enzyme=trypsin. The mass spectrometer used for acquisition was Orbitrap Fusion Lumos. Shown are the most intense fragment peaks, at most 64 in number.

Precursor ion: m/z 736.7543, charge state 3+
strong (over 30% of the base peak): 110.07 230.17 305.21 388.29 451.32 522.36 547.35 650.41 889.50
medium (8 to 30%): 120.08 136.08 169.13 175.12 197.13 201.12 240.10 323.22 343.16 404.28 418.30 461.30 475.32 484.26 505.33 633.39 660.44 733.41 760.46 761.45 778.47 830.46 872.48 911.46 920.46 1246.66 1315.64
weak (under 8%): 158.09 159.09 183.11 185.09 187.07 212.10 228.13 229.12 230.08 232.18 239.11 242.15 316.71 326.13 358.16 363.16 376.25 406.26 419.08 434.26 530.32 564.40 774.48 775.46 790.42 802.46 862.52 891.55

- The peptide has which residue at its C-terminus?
  K, that is, lysine.

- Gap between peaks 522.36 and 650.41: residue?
  The gap equals 128.05 and corresponds to glutamine (Q), which has a residue mass of 128.06.

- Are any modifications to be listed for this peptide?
  Yes, the peptide carries a TMTpro tag on K2 and a TMTpro tag on K14.

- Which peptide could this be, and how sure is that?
  * NK[TMTpro]LNDLEDALQQAK[TMTpro]: secure, 99%

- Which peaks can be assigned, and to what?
  305.21 whole tag; 343.16 int LND; 358.16 int DLE; 451.32 y(1); 505.33 y(2)-NH3; 522.36 y(2); 530.32 b(2)-NH3; 547.35 b(2); 633.39 y(3)-NH3; 650.41 y(3); 660.44 b(3); 760.46 y(4)-H2O; 761.45 y(4)-NH3; 774.48 b(4); 775.46 int K[TMTpro]LND; 778.47 y(4); 872.48 b(5)-NH3; 889.50 b(5); 891.55 y(5); 1246.66 b(8)

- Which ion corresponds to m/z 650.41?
  m/z 650.41 corresponds to y(3), i.e. the last 3 residues (QAK), charge 1+.

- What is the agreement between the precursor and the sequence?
  That is an error of +0.2 ppm, since the calculated m/z is 736.7542.

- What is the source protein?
  Keratin, type II cytoskeletal 1 (KRT1, P04264, Homo sapiens), residues 442 to 455.